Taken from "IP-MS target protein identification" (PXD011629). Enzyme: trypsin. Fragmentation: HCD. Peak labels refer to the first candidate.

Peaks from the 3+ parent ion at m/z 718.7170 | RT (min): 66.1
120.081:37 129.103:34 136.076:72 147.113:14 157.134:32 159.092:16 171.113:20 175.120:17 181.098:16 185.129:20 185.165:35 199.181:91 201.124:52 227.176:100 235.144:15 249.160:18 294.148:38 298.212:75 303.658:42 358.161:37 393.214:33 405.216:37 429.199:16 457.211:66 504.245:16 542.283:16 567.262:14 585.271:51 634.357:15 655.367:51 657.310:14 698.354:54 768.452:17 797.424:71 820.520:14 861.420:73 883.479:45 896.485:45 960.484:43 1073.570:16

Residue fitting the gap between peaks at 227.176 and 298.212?
The separation is 71.036, consistent with alanine (A) at residue mass 71.037.

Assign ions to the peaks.
| m/z | ion |
|---|---|
| 147.113 | y1+ |
| 294.148 | y2+ |
| 457.211 | y3+ |
| 585.271 | y4+ |
| 698.354 | y5+ |
| 861.420 | y6+ |
| 960.484 | y7+ |
| 1073.570 | y8+ |
| 227.176 | b2+ |
| 298.212 | b3+ |
| 655.367 | b6+ |
| 768.452 | b7+ |
| 883.479 | b8+ |
| 129.103 | y1-H2O+ |
| 393.214 | y3-CH4SO+ |
| 567.262 | y4-H2O+ |
| 634.357 | y5-CH4SO+ |
| 797.424 | y6-CH4SO+ |
| 896.485 | y7-CH4SO+ |
| 199.181 | a2+ |
| 157.134 | internal LA-CO |
| 185.129 | internal LA |
| 358.161 | internal IED |
| 405.216 | internal YIQ |
| 429.199 | internal AIED |
| 136.076 | imm Y |

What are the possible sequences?
LLAIEDIDPTLVYIQYM[+15.9949]K [99%]

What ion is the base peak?
m/z 227.176: b2+, the first 2 residues (LL), charge 1+.

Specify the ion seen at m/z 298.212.
The peak at m/z 298.212 is assigned to b3+, which represents the first 3 residues (LLA), charge 1+.